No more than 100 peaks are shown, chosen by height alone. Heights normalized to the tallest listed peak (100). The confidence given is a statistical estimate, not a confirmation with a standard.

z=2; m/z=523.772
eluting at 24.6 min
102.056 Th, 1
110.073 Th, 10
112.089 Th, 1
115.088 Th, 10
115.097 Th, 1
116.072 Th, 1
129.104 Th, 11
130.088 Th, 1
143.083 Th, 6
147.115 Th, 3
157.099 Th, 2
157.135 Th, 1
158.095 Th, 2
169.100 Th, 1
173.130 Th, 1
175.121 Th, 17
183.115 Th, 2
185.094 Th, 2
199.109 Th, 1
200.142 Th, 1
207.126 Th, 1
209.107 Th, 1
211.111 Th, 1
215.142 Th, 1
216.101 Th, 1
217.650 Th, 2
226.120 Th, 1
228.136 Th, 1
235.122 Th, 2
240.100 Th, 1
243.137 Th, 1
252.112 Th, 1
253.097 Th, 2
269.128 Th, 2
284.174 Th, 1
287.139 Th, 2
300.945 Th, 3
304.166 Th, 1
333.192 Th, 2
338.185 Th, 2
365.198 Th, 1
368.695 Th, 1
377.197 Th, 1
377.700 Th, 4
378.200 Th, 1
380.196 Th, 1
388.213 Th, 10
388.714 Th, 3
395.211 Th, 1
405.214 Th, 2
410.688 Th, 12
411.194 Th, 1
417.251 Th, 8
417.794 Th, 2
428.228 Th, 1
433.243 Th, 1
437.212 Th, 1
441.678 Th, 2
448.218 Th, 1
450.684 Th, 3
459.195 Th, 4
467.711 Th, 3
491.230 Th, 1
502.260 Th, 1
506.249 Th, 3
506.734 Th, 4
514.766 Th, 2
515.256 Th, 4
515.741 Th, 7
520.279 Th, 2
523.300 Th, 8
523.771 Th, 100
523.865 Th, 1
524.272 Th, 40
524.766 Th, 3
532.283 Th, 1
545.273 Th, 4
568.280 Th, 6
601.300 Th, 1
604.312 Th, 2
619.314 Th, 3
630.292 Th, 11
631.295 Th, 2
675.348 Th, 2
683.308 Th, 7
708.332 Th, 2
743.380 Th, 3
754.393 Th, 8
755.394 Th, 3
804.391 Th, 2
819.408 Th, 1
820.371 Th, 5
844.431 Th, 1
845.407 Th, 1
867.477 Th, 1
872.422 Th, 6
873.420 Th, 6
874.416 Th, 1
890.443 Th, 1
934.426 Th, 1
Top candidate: GVDRSDIER
How sure: 99%
Molecular formula: C41H71N15O17
Theoretical neutral mass: 1045.5152 Da
Intensity explained: 57%
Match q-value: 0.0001
Precursor neutral mass: 1045.529 Da
Stretches of unproven order: G1-V2
Fragment ions:
102.06,Imm-E
112.09,Imm-R-17
129.10,a(2)
157.10,b(2)
158.10,y(1)-17
175.12,y(1)
287.14,y(2)-17
304.17,y(2)
388.21,y(6)^2
388.71,y(6)^2+i
417.25,y(3)
428.23,b(4)
437.21,y(7)-17^2
514.77,precursor-18^2
515.26,b(5)
523.77,precursor^2
524.27,precursor^2+i
532.28,y(4)
601.30,y(5)-18
619.31,y(5)
630.29,b(6)
631.30,b(6)+i
743.38,b(7)
844.43,a(8)
872.42,b(8)
873.42,b(8)+i
874.42,b(8)+2i
890.44,y(7)

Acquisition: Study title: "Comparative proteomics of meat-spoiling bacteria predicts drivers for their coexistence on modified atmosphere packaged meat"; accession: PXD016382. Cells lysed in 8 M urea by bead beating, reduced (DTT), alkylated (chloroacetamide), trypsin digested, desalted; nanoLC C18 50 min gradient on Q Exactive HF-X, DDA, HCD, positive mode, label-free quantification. Sample conditions: material: bacterial cells; medium: meat simulation medium; time: exponential growth phase. Protease used: trypsin. The fragmentation method was HCD, and the measurements were made on Q Exactive HF-X.